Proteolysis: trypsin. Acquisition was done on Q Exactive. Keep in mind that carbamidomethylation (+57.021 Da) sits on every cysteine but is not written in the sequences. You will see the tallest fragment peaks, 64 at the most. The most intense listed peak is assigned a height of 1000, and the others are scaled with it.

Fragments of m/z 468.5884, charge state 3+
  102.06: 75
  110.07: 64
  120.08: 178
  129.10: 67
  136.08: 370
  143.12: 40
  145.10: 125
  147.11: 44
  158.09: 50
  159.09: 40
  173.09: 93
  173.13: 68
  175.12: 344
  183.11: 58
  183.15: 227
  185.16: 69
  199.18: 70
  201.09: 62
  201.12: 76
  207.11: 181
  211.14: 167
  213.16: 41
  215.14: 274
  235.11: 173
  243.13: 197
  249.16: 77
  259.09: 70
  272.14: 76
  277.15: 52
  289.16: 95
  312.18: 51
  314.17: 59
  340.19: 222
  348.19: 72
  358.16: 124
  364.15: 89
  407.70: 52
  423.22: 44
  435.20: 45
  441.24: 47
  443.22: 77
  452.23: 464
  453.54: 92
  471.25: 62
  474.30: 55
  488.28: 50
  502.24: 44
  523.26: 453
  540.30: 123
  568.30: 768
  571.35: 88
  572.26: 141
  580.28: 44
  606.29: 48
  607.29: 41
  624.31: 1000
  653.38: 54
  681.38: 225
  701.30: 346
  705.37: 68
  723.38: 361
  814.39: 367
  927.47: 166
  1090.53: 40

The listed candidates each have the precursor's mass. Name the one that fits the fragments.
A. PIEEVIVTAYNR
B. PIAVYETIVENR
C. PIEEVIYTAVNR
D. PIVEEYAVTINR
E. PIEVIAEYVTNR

The peptide is PIEEVIVTAYNR (A). Match counts for b and y ions: 10 for A, 3 for B, 7 for C, 4 for D and 4 for E.

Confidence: 0.99
Annotated peaks: 624.31: y5, 568.30: b5, 452.23: y3, 523.26: y4, 136.08: Imm-Y, 723.38: y6, 175.12: y1, 215.14: int. IE-CO, 183.15: a2, 681.38: b6, 340.19: b3, 243.13: int. IE, 207.11: int. AY-CO, 235.11: int. AY, 211.14: b2, 145.10: int. TA-CO, 358.16: int. EEV, 540.30: a5, 289.16: y2, 173.09: int. TA, 201.12: int. VT, 272.14: y2-NH3, 102.06: Imm-E, 259.09: int. EE, 185.16: int. VI-CO, 705.37: y6-H2O, 173.13: int. VT-CO, 471.25: int. IEEV, 183.11: int. VT-H2O, 158.09: y1-NH3, 606.29: y5-H2O, 435.20: y3-NH3, 607.29: y5-NH3, 213.16: int. VI